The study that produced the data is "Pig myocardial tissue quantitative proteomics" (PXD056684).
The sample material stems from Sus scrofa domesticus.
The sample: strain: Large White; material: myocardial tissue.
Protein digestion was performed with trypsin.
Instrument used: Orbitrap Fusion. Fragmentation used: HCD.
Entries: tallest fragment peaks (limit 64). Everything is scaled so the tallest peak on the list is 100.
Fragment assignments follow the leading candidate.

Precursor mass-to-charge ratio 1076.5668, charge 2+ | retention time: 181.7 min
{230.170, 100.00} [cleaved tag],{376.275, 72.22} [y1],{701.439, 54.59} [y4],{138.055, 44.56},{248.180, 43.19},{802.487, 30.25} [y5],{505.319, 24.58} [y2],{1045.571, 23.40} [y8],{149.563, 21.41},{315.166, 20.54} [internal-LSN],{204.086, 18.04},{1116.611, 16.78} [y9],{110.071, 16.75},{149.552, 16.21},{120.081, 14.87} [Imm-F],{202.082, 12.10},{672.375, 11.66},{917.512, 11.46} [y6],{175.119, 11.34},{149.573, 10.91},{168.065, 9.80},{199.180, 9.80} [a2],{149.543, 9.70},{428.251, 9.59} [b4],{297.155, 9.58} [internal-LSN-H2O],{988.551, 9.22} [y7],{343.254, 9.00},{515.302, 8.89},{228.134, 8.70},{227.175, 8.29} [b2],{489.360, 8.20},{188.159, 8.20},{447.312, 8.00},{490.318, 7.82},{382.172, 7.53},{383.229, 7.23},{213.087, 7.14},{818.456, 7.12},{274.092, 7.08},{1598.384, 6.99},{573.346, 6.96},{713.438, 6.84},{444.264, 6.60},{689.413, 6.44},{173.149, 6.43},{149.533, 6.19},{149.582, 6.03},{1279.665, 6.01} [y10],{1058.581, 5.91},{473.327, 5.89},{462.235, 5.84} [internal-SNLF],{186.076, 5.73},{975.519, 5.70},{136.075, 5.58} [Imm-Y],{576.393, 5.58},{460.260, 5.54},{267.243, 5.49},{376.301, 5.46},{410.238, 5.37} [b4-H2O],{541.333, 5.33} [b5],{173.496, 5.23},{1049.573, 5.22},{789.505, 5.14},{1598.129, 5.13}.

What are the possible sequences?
{"LLSNLFANYAGADTPVEK[TMT6plex]": "90%"}

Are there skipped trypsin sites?
No, none.

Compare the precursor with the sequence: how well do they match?
Theoretical m/z = 1076.5780, thus error = -10.4 ppm.

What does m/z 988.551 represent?
The ion observed at m/z 988.551 is y7. It represents the last 7 residues (ADTPVEK), charge 1+.